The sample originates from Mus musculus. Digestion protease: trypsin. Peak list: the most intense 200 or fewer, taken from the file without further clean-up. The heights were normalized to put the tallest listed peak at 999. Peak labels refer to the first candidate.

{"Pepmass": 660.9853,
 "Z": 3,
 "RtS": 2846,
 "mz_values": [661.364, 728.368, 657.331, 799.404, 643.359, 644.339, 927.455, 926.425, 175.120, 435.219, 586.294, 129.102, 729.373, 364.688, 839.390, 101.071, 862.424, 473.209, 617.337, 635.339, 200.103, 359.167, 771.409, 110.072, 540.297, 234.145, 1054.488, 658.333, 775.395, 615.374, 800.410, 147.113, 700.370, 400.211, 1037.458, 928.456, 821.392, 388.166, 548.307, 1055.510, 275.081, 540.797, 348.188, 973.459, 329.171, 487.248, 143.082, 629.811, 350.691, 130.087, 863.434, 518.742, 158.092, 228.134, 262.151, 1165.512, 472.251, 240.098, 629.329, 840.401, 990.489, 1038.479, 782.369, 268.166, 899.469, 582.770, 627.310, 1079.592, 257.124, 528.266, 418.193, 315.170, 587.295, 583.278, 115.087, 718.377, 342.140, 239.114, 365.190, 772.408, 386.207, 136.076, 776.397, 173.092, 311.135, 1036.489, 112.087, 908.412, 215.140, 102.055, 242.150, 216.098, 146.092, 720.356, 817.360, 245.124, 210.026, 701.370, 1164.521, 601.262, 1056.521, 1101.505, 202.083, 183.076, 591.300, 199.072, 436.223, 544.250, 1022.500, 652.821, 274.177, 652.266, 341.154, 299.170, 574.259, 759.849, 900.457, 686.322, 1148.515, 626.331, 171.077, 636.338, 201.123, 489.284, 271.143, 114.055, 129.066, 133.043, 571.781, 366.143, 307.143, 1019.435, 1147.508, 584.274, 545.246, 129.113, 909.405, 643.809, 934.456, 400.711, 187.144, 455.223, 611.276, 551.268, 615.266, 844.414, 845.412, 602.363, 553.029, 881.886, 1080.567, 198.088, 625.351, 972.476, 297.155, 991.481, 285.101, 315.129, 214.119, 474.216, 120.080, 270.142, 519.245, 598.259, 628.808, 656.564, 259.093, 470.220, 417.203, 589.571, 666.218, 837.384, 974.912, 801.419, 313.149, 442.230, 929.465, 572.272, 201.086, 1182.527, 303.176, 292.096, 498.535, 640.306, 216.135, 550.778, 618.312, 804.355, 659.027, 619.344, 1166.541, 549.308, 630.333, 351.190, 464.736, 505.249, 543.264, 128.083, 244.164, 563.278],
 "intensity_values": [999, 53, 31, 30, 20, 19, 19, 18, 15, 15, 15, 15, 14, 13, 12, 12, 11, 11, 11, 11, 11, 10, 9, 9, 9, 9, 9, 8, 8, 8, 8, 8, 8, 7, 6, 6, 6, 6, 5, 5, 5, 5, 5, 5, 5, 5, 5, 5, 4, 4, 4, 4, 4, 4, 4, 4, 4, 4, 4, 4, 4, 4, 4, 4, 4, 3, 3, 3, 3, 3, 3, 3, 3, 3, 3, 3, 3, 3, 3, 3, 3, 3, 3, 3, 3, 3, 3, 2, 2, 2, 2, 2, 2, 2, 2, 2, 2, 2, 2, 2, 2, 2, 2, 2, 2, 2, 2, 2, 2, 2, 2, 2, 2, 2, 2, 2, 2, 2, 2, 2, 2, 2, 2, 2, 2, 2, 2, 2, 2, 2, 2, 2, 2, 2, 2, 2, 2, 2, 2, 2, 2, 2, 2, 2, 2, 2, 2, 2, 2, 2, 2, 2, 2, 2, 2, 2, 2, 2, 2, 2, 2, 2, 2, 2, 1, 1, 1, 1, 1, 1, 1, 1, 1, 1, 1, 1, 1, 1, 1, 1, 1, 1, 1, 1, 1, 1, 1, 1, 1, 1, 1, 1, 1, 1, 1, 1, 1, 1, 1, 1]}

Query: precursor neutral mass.
The calculation (m/z − 1.00728) × 3 returns 1979.934 Da.

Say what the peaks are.
728.368 (b7), 657.331 (b6), 799.404 (b8), 927.455 (b9), 926.425 (y9), 435.219 (y4), 586.294 (b5), 129.102 (y1-H2O), 729.373 (b7 iso1), 364.688 (b7²⁺), 839.390 (y8), 101.071 (imm Q), 862.424 (y9-CH4SO), 473.209 (b4), 635.339 (y6), 200.103 (int AQ), 359.167 (int RSD), 771.409 (a8), 234.145 (y2), 1054.488 (y10), 658.333 (b6 iso1), 775.395 (y8-CH4SO), 800.410 (b8 iso1), 147.113 (y1), 700.370 (a7), 400.211 (b8²⁺), 1037.458 (y10-NH3), 928.456 (b9 iso1), 821.392 (y8-H2O), 548.307 (y5), 1055.510 (b10), 348.188 (y3), 329.171 (b6²⁺), 143.082 (int AA), 130.087 (y1-NH3), 863.434 (y9-CH4SO iso1), 518.742 (y10-H2O²⁺), 1165.512 (y11-NH3), 472.251 (int RSDI), 840.401 (y8 iso1), 990.489 (y10-CH4SO), 782.369 (y7), 899.469 (a9), 582.770 (y11-H2O²⁺), 257.124 (int QQ), 528.266 (b10²⁺), 418.193 (y4-NH3), 587.295 (b5 iso1), 115.087 (int AA-CO), 718.377 (y7-CH4SO), 365.190 (b7²⁺ iso1), 772.408 (a8 iso1), 776.397 (y8-CH4SO iso1), 112.087 (imm R-NH3), 908.412 (y9-H2O), 216.098 (int QS), 701.370 (a7 iso1), 1164.521 (y11-H2O), 1056.521 (b10 iso1), 202.083 (int SN), 436.223 (y4 iso1), 341.154 (b3-NH3), 636.338 (y6 iso1), 201.123 (int SL), 571.781 (b11²⁺), 129.113 (imm R), 400.711 (b8²⁺ iso1), 198.088 (int QS-H2O), 214.119 (int AAA), 474.216 (b4 iso1), 519.245 (y10-H2O²⁺ iso1), 417.203 (y4-H2O), 801.419 (b8 iso2), 929.465 (b9 iso2), 1182.527 (y11), 292.096 (int SGM(ox)), 640.306 (b6-NH3), 216.135 (y2-H2O), 618.312 (y6-NH3), 549.308 (y5 iso1)

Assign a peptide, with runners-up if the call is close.
NRSDIAAAQQSGM(ox)SLSNSK (confidence 0.99)